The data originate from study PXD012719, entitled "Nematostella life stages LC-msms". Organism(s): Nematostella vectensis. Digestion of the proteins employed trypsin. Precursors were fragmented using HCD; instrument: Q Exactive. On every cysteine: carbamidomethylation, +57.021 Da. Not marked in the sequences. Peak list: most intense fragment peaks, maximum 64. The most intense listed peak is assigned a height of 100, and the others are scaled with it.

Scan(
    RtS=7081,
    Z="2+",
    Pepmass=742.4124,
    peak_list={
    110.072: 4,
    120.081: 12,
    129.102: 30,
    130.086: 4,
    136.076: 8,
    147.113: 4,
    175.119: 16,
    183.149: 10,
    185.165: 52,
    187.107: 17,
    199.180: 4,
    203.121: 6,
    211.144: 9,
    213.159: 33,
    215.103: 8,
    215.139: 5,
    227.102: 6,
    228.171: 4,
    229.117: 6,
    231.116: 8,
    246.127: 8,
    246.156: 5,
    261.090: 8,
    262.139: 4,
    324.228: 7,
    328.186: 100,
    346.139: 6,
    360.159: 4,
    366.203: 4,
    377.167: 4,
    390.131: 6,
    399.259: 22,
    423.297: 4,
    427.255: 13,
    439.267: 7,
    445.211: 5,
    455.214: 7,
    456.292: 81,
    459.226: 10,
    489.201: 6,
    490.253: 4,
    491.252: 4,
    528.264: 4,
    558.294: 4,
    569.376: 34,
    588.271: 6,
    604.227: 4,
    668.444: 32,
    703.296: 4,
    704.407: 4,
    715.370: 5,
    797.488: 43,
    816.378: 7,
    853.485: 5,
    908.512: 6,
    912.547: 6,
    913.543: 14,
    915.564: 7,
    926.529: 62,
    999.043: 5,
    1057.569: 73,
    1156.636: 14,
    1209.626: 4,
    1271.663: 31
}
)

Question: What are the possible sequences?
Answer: VLDVMEEVIPIAR
Chance of being right: 0.99
Lower-ranked matches: none close

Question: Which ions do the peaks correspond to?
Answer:
y1: 175.119
internal IP-CO: 183.149
a2: 185.165
internal DV-CO: 187.107
internal VM-CO: 203.121
internal IP: 211.144
b2: 213.159
internal DV: 215.103
internal LD: 229.117
internal VM: 231.116
y2: 246.156
internal ME: 261.090
internal IPI: 324.228
b3: 328.186
internal VME: 360.159
internal MEE: 390.131
a4: 399.259
internal VIPI: 423.297
b4: 427.255
y4-NH3: 439.267
y4: 456.292
internal LDVM: 459.226
internal VMEE: 489.201
b5: 558.294
y5: 569.376
y6: 668.444
y7: 797.488
b7: 816.378
y8-H2O: 908.512
y8: 926.529
y9: 1057.569
y10: 1156.636
y11: 1271.663

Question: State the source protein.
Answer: polyribonucleotide nucleotidyltransferase (NEMVEDRAFT_v1g30443, A7RP27), residues 536 to 548.

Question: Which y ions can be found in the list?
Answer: y1, y2, y4, y5, y6, y7, y8, y9, y10 and y11.

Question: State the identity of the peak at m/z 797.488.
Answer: The peak at m/z 797.488 belongs to y7, i.e. the last 7 residues (EVIPIAR), charge 1+.